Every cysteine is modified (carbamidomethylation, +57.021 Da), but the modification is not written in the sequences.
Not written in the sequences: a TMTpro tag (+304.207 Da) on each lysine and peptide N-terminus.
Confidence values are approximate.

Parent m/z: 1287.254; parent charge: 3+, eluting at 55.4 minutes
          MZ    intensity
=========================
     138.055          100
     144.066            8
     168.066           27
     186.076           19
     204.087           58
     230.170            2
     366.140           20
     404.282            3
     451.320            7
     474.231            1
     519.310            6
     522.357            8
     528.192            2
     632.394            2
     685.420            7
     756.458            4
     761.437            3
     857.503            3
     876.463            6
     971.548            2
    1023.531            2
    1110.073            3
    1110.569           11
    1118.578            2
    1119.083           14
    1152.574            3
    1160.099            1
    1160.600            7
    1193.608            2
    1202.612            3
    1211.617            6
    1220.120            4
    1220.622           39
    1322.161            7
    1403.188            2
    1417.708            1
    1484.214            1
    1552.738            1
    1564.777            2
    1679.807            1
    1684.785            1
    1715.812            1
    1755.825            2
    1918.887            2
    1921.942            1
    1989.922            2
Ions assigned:
451.320  y1 +K
522.357  y2 +A
685.420  y3 +Y
756.458  y4 +A
857.503  y5 +T
971.548  y6 +N
404.282  b1 +V
519.310  b2 +D
632.394  b3 +L
761.437  b4 +E
876.463  b5 +D
1023.531  b6 +F
1152.574  b7 +E
1552.738  b11
1715.812  b12 +Y
138.055  HexNAc fragment
144.066  HexNAc fragment
168.066  HexNAc-2H2O
186.076  HexNAc-H2O
204.087  HexNAc
366.140  HexHexNAc
528.192  Hex2HexNAc
1119.083  Y0²⁺
1220.622  Y1²⁺
1322.161  Y2²⁺
1403.188  Y3²⁺
1484.214  Y4²⁺
ID: VDLEDFEN[Glycan:HexNAc4Hex5]NTAYAK
Reliability: 90%
Modifications: an N-glycan of composition HexNAc4Hex5 on N8
Explained intensity: 87%
Protein match: Microfibril-associated glycoprotein 4 (MFAP4, P55083)
Organism: Homo sapiens

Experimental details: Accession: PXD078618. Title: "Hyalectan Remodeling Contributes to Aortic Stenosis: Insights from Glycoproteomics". Material from Homo sapiens was analysed. Experimental condition: material: aortic valve leaflet; extract: guanidine HCl extract, glycopeptide enriched (HILIC-Z); multiplexed groups: control valve, noncalcified and calcified regions of diseased valve, pooled reference. Proteolysis: trypsin. Instrument: Orbitrap Ascend, HCD.